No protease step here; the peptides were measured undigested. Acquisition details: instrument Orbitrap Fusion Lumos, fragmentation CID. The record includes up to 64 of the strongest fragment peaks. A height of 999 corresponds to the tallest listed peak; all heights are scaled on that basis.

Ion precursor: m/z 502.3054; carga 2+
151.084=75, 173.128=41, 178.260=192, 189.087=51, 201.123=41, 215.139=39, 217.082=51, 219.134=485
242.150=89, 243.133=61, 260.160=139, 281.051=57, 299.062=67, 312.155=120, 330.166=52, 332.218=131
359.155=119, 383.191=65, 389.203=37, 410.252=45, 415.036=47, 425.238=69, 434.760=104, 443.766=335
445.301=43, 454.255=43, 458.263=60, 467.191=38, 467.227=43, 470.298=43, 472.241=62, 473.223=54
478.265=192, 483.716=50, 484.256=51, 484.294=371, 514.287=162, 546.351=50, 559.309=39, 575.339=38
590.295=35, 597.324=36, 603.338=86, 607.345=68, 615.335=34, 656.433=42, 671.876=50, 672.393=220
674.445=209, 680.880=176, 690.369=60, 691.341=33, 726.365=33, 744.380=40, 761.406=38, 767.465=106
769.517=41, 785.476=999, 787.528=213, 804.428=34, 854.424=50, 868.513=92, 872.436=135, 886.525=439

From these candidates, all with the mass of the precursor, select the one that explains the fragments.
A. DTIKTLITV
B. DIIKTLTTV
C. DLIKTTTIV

Choice A (DTIKTLITV). b and y ions with a match: 14 for A, 5 for B and 5 for C.

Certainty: 99%
Peak assignments:
ion	m/z
a(2)	189.087
y(2)-H2O	201.123
internal TI	215.139
b(2)	217.082
y(2)	219.134
b(3)-H2O	312.155
b(3)	330.166
y(3)	332.218
b(8)-H2O++	434.760
b(8)++	443.766
y(4)	445.301
b(4)	458.263
y(5)	546.351
b(5)	559.309
y(6)-H2O	656.433
b(6)	672.393
y(6)	674.445
b(7)-H2O	767.465
y(7)-H2O	769.517
b(7)	785.476
y(7)	787.528
b(8)-H2O	868.513
b(8)	886.525
Probable co-eluting peptide: EIASITEQL, 2+, precursor 502.27. Ions: b(2) 243.133, y(2) 260.160, y(3) 389.203, b(5) 514.287, y(5) 603.338, b(6) 615.335, y(6) 690.369, b(7) 744.380, y(7) 761.406, b(8) 872.436